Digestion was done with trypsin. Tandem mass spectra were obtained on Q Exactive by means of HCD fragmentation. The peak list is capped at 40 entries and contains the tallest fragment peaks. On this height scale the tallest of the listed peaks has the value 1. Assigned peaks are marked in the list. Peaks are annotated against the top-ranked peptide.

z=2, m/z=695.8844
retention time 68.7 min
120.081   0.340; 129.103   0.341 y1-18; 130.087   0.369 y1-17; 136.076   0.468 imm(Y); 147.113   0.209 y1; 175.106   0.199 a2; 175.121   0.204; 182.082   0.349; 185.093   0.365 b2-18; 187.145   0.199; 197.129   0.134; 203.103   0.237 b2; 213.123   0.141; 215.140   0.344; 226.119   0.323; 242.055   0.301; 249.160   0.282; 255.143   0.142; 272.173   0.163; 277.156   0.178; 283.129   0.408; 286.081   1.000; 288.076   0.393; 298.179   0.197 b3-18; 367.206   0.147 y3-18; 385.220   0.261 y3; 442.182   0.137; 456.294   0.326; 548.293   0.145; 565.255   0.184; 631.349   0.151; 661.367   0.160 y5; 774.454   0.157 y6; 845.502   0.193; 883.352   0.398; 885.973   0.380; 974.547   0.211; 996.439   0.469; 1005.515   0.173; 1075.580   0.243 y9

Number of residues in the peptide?
Number of residues: 12.

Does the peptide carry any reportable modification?
None.

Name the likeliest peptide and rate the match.
TTLTEAILYHTK (near certain, 99%)